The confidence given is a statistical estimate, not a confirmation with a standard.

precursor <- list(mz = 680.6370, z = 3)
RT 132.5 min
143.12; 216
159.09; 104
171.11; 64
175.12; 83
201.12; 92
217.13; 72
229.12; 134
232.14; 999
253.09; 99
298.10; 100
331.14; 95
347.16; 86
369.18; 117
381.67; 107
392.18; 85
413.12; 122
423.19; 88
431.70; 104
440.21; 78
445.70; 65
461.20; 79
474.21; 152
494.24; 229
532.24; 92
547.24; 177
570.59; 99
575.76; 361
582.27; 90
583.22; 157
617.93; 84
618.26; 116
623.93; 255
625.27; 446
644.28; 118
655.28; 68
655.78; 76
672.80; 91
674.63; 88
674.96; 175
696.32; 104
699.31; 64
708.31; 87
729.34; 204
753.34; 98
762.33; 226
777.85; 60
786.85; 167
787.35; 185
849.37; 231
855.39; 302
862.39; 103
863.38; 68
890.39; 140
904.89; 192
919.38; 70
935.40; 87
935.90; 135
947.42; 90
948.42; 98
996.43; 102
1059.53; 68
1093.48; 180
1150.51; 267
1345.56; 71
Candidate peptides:
1. GLC(+57.02)HDLGHGPFSHMFDGR	99%
Modified residues: carbamidomethylation on C3
Precursor error: +0.1 ppm
Explained intensity: 83%
Cleavages seen: 16 of 17
Taxon: Homo sapiens
Neutral mass: 2038.889 Da
Peak assignments:
* 175.12 = y1
* 232.14 = y2
* 347.16 = y3
* 494.24 = y4
* 625.27 = y5
* 762.33 = y6
* 381.67 = y6^2
* 849.37 = y7
* 996.43 = y8
* 1093.48 = y9
* 547.24 = y9^2
* 1150.51 = y10
* 575.76 = y10^2
* 644.28 = y11^2
* 672.80 = y12^2
* 729.34 = y13^2
* 786.85 = y14^2
* 855.39 = y15^2
* 570.59 = y15^3
* 935.40 = y16^2
* 623.93 = y16^3
* 171.11 = b2
* 331.14 = b3
* 583.22 = b5
* 696.32 = b6
* 753.34 = b7
* 890.39 = b8
* 445.70 = b8^2
* 947.42 = b9
* 474.21 = b9^2
* 708.31 = b13^2
* 904.89 = b16^2
* 777.85 = y14-18^2
* 699.31 = b13-18^2
* 143.12 = a2
* 674.63 = parent-18^3
* 674.96 = parent-17^3
* 201.12 = int. DL-28
* 229.12 = int. DL
* 253.09 = int. HD
* 298.10 = int. C(+57.02)H
* 413.12 = int. C(+57.02)HD
* 423.19 = int. HDLG
* 787.35 = y14^2 iso1
* 935.90 = y16^2 iso1
* 948.42 = b9 iso1

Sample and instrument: The specimen is from Homo sapiens. Fragmentation | HCD.